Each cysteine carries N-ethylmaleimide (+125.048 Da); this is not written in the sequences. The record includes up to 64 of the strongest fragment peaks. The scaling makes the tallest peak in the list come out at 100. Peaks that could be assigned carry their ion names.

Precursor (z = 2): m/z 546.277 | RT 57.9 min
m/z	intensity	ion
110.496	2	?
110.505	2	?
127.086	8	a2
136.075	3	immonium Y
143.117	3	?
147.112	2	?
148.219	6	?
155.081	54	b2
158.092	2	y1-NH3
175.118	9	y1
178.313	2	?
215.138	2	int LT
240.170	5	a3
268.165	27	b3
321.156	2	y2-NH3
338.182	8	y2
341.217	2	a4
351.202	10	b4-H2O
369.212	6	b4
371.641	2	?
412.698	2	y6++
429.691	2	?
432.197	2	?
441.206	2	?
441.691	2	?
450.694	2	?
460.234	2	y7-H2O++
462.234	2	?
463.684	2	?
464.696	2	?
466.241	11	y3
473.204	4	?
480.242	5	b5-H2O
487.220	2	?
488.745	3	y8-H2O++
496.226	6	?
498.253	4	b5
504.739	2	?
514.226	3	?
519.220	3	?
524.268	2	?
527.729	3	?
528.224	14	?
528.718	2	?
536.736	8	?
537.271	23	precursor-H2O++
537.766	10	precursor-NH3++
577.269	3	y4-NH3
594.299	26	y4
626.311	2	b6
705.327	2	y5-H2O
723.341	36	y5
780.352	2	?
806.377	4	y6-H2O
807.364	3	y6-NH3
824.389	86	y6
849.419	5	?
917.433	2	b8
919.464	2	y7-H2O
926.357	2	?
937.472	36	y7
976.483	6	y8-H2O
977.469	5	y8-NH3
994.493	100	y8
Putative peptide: PGLTEQQYR [very high, 99%]
Mods: none
Formula: C47H74N14O16
Calculated monoisotopic mass: 1090.5407 Da
Matched intensity: 85%
Cleavages seen: 8 of 8
Residues whose order the peaks leave open: none

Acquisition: The study's record names Yarrowia lipolytica and Rhodotorula toruloides. Sample details: strain: IFO0880; material: cells; method: label-free data-dependent acquisition, Orbitrap Fusion Lumos. The digestion used trypsin. Fragmented using HCD.